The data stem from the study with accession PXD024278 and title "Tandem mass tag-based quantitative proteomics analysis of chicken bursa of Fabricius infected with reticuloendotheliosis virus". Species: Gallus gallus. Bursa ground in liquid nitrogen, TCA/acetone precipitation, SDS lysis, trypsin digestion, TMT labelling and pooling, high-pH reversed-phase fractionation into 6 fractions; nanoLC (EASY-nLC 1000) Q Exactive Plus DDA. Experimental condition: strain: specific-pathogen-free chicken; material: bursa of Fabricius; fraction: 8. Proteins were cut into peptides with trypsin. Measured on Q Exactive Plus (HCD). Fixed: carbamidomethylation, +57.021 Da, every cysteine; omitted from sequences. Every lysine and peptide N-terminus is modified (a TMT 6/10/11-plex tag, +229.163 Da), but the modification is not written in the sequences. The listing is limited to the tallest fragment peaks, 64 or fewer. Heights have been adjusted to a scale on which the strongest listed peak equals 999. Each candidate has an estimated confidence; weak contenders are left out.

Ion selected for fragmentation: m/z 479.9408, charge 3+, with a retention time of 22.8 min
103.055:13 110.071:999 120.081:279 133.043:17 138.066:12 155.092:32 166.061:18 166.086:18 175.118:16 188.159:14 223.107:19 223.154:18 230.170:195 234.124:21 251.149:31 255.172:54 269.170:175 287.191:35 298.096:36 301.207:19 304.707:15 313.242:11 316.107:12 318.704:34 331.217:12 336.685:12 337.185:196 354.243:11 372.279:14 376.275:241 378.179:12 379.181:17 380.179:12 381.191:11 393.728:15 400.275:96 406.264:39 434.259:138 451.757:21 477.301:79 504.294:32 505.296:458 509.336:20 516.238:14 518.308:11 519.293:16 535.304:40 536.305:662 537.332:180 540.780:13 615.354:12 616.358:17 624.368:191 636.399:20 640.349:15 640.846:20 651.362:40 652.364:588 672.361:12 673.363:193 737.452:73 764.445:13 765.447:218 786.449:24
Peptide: GFAFLHCK
Assignment confidence: secure, 99%
PTMs: only the fixed ones
Formula: C62[13C]8H106N14[15N]2O14S
Precursor error: +0.1 ppm
Share of listed intensity explained: 80%
Precursor neutral mass: 1436.801 Da
Order taken from the database: none
Fragment matches:
* 376.28 = y1
* 536.31 = y2
* 673.36 = y3
* 337.19 = y3++
* 786.45 = y4
* 393.73 = y4++
* 287.19 = b1
* 434.26 = b2
* 505.30 = b3
* 652.36 = b4
* 765.45 = b5
* 451.76 = b6++
* 406.26 = a2
* 477.30 = a3
* 624.37 = a4
* 737.45 = a5
* 223.15 = internal-LH-CO
* 251.15 = internal-LH
* 298.10 = internal-HC
* 110.07 = H immonium
* 120.08 = F immonium
* 133.04 = C(cam) immonium
* 230.17 = whole tag